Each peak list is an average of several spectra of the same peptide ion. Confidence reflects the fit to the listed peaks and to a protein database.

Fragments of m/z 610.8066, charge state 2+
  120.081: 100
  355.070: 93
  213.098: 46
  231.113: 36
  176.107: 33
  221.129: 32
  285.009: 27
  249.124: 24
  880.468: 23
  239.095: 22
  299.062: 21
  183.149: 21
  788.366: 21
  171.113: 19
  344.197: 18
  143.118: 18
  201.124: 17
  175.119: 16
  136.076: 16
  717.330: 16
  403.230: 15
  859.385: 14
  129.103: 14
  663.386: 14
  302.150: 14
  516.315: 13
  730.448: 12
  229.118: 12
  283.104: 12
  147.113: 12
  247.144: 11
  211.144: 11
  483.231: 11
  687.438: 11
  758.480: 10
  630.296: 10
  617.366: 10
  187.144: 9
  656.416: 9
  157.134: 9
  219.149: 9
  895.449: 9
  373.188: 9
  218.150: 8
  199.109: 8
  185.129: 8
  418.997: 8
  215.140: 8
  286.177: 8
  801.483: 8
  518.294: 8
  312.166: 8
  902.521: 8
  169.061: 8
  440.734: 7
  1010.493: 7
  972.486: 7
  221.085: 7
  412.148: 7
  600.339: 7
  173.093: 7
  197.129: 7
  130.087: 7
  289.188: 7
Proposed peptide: FTIAASFGNVHG (99%)
Calculated monoisotopic mass: 1219.5986 Da | Share of listed intensity explained: 32% | Cleavages seen: 7 of 11 | Protein match: Fructose-bisphosphate aldolase class 2 (fbaA, P0AB71) | Taxon: Escherichia coli | Order taken from the database: F1-T2, I3-A4, G8-N9, H11-G12
Matched peaks: 120.081 = imm(F), 213.098 = y2, 221.129 = a2, 231.113 = b2-H2O, 249.124 = b2, 286.177 = internal TIA, 312.166 = y3, 344.197 = b3-H2O, 483.231 = y5, 630.296 = y6, 717.330 = y7, 788.366 = y8, 972.486 = y10

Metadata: Biological source: Escherichia coli. Fragmentation used: HCD.